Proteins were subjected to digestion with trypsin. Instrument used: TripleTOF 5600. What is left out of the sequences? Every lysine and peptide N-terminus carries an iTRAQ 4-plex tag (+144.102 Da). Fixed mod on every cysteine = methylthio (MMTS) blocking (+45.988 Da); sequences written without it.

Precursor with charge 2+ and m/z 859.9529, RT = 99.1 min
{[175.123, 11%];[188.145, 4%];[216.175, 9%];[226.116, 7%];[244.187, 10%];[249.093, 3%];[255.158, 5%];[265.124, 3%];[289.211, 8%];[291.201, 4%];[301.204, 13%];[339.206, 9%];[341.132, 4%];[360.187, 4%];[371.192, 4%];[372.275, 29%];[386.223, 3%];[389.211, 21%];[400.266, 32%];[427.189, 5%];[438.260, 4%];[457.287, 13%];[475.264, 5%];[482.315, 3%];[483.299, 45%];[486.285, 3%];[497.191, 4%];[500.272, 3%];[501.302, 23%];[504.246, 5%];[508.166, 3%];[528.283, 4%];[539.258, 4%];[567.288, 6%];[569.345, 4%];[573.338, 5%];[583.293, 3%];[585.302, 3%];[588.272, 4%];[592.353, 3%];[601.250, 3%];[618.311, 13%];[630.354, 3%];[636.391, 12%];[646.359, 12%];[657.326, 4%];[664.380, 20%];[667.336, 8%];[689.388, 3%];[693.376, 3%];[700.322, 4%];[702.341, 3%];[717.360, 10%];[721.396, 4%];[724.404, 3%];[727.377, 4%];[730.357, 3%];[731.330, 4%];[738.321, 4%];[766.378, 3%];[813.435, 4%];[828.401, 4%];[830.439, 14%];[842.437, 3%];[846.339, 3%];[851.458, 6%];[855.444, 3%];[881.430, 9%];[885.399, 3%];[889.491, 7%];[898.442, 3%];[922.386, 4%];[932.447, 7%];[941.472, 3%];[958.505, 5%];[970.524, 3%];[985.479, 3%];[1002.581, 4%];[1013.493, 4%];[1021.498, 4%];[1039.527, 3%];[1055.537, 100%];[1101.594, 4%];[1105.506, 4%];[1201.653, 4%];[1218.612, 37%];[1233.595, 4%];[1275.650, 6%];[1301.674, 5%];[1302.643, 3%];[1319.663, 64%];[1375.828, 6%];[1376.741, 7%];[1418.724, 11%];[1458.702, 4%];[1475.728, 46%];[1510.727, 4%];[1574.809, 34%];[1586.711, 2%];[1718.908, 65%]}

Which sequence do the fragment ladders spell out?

The precursor's neutral mass is 1717.891 Da, given m/z 859.9529 and charge 2+.

y ions read from the C-terminal end; the starting point is water plus a proton (19.018):
y(n) 389.211: +370.193 = a stretch of undetermined residues
y(n) 504.246: +115.035 = D
y(n) 717.360: +213.114 = possibly G + R, or N + V (order not shown)
y(n) 830.439: +113.079 = L/I
y(n) 958.505: +128.066 = Q
y(n) 1218.612: +260.107 = possibly L/I + M(+15.99), or P + Y (order not shown)
y(n) 1319.663: +101.051 = T
y(n) 1418.724: +99.061 = V
y(n) 1475.728: +57.004 = G
Intact peptide (MH+) less the final y ion: 243.17 = V with the terminal +144.10

b series (read from the N-terminus; start 1.007, a proton):
b(n) 301.204: +300.197 = possibly R, or G + V, after taking off the terminal +144.10 (order not shown)
b(n) 400.266: +99.062 = V
b(n) 664.380: +264.114 = possibly T + Y (order not shown)
b(n) 889.491: +225.111 = possibly P + Q (order not shown)
b(n) 1002.581: +113.090 = L/I

Between the cleavages of b 664.380 and y 1218.612, by the precursor mass: 163.09 = Y
Between the cleavages of b 664.380 and y 958.505, by the precursor mass: 97.02 = P

Partial sequence: VGVTYPQL[213.114 Da]D[370.193 Da]. I and L are not distinguished.

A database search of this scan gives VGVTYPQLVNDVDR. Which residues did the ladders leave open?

VN accounts for the 213.114 gap (calc. 213.111).
VDR accounts for the 370.193 gap (calc. 370.196).
Its calculated mass is 1717.912 Da, and the precursor gives 1717.891.

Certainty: very strong, 99%
Assigned peaks: 301.20 (b2), 339.21 (internal-PQL), 372.28 (a3), 389.21 (y3), 400.27 (b3), 483.30 (b4-H2O), 504.25 (y4), 528.28 (y9++), 601.25 (y5-NH3), 646.36 (b5-H2O), 664.38 (b5), 700.32 (y6-NH3), 717.36 (y6), 830.44 (y7), 851.46 (prec-NH3++), 889.49 (b7), 941.47 (y8-NH3), 958.51 (y8), 1002.58 (b8), 1055.54 (y9), 1218.61 (y10), 1301.67 (y11-H2O), 1302.64 (y11-NH3), 1319.66 (y11), 1418.72 (y12), 1458.70 (y13-NH3), 1475.73 (y13)